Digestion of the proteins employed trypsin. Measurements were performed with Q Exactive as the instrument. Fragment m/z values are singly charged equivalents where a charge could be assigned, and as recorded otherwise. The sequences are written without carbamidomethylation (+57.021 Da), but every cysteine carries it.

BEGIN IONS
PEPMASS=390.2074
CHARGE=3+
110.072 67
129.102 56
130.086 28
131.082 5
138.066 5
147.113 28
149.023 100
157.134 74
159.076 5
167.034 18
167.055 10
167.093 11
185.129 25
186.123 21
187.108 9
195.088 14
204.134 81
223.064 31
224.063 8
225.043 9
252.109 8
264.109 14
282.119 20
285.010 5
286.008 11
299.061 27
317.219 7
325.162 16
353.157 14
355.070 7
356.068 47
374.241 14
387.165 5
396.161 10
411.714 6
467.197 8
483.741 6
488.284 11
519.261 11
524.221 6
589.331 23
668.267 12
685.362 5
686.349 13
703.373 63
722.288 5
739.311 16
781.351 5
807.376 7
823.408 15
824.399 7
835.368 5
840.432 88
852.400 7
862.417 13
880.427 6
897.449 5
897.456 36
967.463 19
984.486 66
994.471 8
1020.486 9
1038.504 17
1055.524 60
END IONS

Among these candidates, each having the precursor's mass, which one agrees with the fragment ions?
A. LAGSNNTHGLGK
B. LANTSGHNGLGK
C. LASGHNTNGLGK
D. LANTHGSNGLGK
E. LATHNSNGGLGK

Option C.

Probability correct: 99%
Assignments: 110.072 -> imm H; 129.102 -> y1-H2O; 130.086 -> y1-NH3; 131.082 -> int AS-CO; 147.113 -> y1; 157.134 -> a2; 159.076 -> int AS; 167.093 -> int GH-CO; 185.129 -> b2; 186.123 -> y2-H2O; 187.108 -> y2-NH3; 195.088 -> int GH; 204.134 -> y2; 252.109 -> int HN; 264.109 -> int SGH-H2O; 282.119 -> int SGH; 317.219 -> y3; 353.157 -> int HNT; 374.241 -> y4; 387.165 -> int NTNG; 396.161 -> int SGHN; 411.714 -> y8-H2O 2+; 467.197 -> int HNTN; 483.741 -> y10-H2O 2+; 488.284 -> y5; 519.261 -> y11-H2O 2+; 589.331 -> y6; 685.362 -> y7-H2O; 686.349 -> y7-NH3; 703.373 -> y7; 823.408 -> y8-NH3; 824.399 -> a9; 835.368 -> b9-NH3; 840.432 -> y8; 852.400 -> b9; 880.427 -> y9-NH3; 897.456 -> y9; 967.463 -> y10-NH3; 984.486 -> y10; 1038.504 -> y11-NH3; 1055.524 -> y11